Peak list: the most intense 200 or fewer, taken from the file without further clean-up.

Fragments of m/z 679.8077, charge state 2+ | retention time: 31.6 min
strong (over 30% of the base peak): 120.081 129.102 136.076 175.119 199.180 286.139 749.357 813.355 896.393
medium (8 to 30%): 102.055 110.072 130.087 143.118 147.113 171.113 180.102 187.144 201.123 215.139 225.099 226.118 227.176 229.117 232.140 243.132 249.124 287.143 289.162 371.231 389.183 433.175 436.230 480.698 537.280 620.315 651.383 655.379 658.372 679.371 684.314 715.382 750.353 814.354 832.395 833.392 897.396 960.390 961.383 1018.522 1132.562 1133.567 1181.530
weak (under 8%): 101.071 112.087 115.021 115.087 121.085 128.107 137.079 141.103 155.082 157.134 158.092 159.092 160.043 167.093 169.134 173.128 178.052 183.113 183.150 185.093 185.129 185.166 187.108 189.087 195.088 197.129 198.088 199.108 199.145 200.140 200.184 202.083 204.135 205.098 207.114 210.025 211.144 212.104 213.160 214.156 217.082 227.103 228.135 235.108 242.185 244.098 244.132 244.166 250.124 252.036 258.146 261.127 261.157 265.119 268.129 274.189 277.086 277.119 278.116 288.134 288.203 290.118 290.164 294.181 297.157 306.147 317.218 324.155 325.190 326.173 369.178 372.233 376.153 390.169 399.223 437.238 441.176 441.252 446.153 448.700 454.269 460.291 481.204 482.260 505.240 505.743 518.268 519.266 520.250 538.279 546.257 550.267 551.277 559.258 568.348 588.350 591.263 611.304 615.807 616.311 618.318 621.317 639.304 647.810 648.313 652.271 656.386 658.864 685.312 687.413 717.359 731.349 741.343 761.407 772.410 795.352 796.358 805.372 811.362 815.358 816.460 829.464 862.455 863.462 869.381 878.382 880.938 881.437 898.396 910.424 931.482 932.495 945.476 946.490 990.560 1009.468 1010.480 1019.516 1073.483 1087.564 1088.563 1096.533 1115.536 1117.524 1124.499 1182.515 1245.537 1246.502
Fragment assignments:
y1 +R: 175.119
y2 +G: 232.140
y3 +G: 289.162
y4 +F: 436.230
y5 +T: 537.280
y6 +M[Oxidation]: 684.314
y7 +E: 813.355
y8 +M[Oxidation]: 960.390
y8^2: 480.698
y9 +I: 1073.483
b2 +LG: 171.113
b3 +D: 286.139
b4 +I: 399.223
b5 +M[Oxidation]: 546.257
y1-NH3: 158.092
y5-H2O: 519.266
y5-NH3: 520.250
y6-CH4SO: 620.315
y7-CH4SO: 749.357
y7-H2O: 795.352
y8-CH4SO: 896.393
y8-CH4SO^2: 448.700
y10-CH4SO: 1124.499
y11-CH4SO: 1181.530
b3-H2O: 268.129
b5-CH4SO: 482.260
b6-CH4SO: 611.304
a2: 143.118
a3: 258.146
a4: 371.231
a5: 518.268
parent-CH4SO^2: 647.810
int. TFG-H2O: 288.134
int. TFG: 306.147
int. DIM[Oxidation]: 376.153
int. IM[Oxidation]E: 390.169
int. GDIM[Oxidation]: 433.175
Imm-E: 102.055
Imm-R-NH3: 112.087
Imm-F: 120.081
Imm-F isotope: 121.085
b3 isotope: 287.143
y3 isotope: 290.164
a4 isotope: 372.233
y8^2 isotope: 481.204
y5 isotope: 538.279
y6-CH4SO isotope: 621.317
parent-CH4SO^2 isotope: 648.313
y6 isotope: 685.312
y7-H2O isotope: 796.358
y7 isotope: 814.354
y7 2nd isotope: 815.358
y8-CH4SO isotope: 897.396
y8-CH4SO 2nd isotope: 898.396
Assignment: LGDIM[Oxidation]EM[Oxidation]TFGGR
Probability correct: 99%
Modified residues: oxidation on M5 and oxidation on M7
Formula: C56H91N15O20S2
Calculated monoisotopic mass: 1357.6006 Da
Explained intensity: 43%
Backbone bonds with an ion: 10 of 11
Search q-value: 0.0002
Precursor neutral mass: 1357.601 Da

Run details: Organism(s): Nicotiana benthamiana. Sample conditions: material: leaf GFP affinity capture eluate; extract: GFP-Trap pull-down, in-gel trypsin digest. Proteins were cut into peptides with trypsin. Measured on Q Exactive.